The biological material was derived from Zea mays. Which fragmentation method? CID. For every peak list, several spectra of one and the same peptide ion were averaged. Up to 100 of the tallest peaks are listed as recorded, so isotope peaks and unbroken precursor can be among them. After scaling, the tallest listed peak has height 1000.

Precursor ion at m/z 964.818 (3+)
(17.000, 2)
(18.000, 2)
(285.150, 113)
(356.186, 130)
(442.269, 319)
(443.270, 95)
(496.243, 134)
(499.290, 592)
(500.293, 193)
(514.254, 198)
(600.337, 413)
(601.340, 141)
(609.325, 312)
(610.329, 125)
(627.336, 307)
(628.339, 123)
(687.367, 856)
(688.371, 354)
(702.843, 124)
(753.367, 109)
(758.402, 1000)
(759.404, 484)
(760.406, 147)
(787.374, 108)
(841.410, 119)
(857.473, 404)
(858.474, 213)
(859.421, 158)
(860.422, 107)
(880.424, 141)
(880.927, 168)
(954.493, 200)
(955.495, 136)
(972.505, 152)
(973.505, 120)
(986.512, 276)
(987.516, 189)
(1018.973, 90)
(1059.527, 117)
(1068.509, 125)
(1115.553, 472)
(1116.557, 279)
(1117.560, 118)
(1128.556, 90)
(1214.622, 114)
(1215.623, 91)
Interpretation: AAAAAGTIMTLSSWATSSVEEVASTGPGIR, very high
Modifications: none
Chemical formula: C123H202N34O44S
Calculated monoisotopic mass: 2891.4335 Da
Bonds covered: 15 of 29
From protein: Glycolate oxidase 1 (GO1, A0A3L6E0R4)
Position in protein: 96-125
Taxon: Zea mays
Order not shown by the fragments: G6-T7, M9-T10, S13-S18, V22-A23, P27-R30
Assignments: y4 = 442.269; y5 = 499.290; y6 = 600.337; y7 = 687.367; y9 = 857.473; y10 = 986.512; y11 = 1115.553; y12 = 1214.622; b4 = 285.150; b5 = 356.186; b7 = 514.254; b8 = 627.336; b10 = 859.421; b11 = 972.505; b12 = 1059.527; b7-H2O = 496.243; b8-H2O = 609.325; b10-H2O = 841.410; b11-H2O = 954.493; b13-H2O = 1128.556; y4 isotope = 443.270; y5 isotope = 500.293; y6 isotope = 601.340; b8-H2O isotope = 610.329; b8 isotope = 628.339; y7 isotope = 688.371; y9 isotope = 858.474; b10 isotope = 860.422; b11-H2O isotope = 955.495; b11 isotope = 973.505; y10 isotope = 987.516; y11 isotope = 1116.557; y11 2nd isotope = 1117.560; y12 isotope = 1215.623